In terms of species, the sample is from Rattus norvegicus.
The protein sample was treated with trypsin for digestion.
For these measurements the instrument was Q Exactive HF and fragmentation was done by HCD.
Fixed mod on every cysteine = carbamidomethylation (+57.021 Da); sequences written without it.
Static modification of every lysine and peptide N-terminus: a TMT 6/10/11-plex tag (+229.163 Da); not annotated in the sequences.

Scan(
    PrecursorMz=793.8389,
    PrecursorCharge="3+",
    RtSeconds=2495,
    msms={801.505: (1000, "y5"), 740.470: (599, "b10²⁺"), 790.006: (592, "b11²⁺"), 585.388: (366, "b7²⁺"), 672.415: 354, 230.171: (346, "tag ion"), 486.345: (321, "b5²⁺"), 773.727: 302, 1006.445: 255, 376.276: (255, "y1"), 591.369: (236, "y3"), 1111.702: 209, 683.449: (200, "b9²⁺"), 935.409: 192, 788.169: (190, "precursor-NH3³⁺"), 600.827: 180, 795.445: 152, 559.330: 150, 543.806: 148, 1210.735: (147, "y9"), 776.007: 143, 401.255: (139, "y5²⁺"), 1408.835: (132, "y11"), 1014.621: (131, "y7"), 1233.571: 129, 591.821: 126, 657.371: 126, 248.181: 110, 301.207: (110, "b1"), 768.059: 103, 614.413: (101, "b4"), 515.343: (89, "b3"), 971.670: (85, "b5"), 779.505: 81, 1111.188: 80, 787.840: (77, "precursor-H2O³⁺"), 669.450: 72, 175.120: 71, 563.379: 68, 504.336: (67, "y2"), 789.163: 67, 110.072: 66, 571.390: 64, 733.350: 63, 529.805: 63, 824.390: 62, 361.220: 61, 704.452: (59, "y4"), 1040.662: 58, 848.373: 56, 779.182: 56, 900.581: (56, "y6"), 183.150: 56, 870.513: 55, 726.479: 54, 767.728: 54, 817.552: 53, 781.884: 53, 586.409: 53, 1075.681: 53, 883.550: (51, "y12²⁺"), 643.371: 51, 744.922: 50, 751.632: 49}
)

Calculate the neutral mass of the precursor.
A neutral mass of 2378.495 Da follows from (m/z − 1.00728) × 3.

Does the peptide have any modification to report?
No.

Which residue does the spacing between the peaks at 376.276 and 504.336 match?
Gap: 128.060 | Match: glutamine (Q) | Residue mass: 128.059

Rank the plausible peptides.
ATLVKPTPVNVPISQK, 0.99